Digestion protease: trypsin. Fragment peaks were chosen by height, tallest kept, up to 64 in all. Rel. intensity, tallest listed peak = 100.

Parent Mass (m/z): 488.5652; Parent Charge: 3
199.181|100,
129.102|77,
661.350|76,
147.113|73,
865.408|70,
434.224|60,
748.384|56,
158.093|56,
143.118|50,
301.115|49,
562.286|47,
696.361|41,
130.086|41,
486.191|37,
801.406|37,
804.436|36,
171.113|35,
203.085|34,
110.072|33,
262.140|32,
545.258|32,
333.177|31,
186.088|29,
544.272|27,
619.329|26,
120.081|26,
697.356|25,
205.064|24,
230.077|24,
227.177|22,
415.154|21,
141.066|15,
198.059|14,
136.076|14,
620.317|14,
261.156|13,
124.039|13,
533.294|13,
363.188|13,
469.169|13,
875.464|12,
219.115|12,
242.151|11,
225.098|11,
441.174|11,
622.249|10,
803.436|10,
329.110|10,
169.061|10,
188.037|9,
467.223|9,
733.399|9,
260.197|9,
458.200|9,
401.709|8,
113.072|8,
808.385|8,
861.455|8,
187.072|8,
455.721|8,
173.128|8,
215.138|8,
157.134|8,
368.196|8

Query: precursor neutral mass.
Mass (neutral) 1462.674 Da, computed as (m/z − 1.00728) × 3.

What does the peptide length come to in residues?
Number of residues: 14.

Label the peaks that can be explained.
y1-H2O at 129.102 | y1-NH3 at 130.086 | y1 at 147.113 | a2 at 158.093 | b2-NH3 at 169.061 | b2 at 186.088 | AIG internal at 242.151 | y2 at 262.140 | AND internal at 301.115 | y3 at 333.177 | b4 at 415.154 | y4 at 434.224 | a5 at 458.200 | b5-NH3 at 469.169 | b5 at 486.191 | y5-H2O at 544.272 | y5-NH3 at 545.258 | y5 at 562.286 | y6 at 661.350 | y8-CH4SO at 801.406 | y7 at 808.385 | y8 at 865.408

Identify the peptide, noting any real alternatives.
{"NANDAIGM[Oxidation]VQTADK": 0.99}